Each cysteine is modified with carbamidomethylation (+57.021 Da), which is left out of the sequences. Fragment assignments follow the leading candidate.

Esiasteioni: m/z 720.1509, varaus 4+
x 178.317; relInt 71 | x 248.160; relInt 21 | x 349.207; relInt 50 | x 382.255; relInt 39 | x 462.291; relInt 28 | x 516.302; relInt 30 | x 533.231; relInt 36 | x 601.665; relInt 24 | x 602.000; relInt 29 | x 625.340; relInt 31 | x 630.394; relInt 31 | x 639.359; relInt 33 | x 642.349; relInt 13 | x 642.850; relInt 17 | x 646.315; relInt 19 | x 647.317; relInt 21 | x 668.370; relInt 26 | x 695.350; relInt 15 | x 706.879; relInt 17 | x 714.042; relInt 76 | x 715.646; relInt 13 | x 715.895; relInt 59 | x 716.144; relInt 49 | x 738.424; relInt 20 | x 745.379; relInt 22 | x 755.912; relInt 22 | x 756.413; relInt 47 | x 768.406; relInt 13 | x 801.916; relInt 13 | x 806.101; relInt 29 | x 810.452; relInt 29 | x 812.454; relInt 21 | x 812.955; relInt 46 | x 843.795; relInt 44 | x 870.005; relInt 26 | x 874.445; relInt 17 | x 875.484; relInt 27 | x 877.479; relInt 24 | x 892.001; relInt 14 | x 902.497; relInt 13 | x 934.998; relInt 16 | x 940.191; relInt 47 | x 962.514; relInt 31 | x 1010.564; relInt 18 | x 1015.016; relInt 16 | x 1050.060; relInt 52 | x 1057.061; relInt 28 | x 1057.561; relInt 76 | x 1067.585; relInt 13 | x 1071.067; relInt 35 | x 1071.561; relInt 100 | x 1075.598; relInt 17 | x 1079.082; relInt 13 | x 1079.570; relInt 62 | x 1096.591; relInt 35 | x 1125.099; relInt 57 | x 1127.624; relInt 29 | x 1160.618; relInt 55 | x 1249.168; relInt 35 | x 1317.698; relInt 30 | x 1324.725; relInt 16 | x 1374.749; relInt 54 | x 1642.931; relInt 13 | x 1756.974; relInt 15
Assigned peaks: 248.160 y2 +TK, 349.207 y3 +T, 462.291 y4 +L, 875.484 y8, 962.514 y9 +S, 1075.598 y10 +I, 630.394 z6, 892.001 z17^2, 1127.624 z21^2, 1249.168 z23^2 +NE, 1317.698 z24^2 +H, 1079.570 b9, 601.665 b16^3, 639.359 b17^3 +I, 668.370 b18^3 +S, 768.406 b21^3 +NDA, 806.101 b22^3 +L, 843.795 b23^3 +L, 877.479 b24^3 +T, 382.255 c3 +KVH, 625.340 c5 +NE, 738.424 c6 +L, 1096.591 c9 +QVM, 1010.564 c18^2, 1067.585 c19^2 +N, 1125.099 c20^2 +D, 1160.618 c21^2 +A, 1374.749 c25^2, 1050.060 b19-H2O^2, 715.646 prec-H2O^4, 715.895 prec-NH3^4, 602.000 b16^3 M+1, 716.144 prec-NH3^4 M+1
Sequence: KVHNELQVMDPITLLAISNDALLTTK, almost certain
Elemental formula: C127H217N33O40S; Precursor mass error: +2.2 ppm; Share of listed intensity explained: 54%; Bonds covered: 15 of 25; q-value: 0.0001; Observed mass: 2876.574 Da

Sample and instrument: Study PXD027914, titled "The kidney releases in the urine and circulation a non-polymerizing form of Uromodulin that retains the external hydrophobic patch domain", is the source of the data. Conditions of this sample: organism: Homo sapiens; method: Orbitrap Fusion Lumos, trypsin digest, EThcD. Enzyme: trypsin. Tandem mass spectra were obtained by EThcD.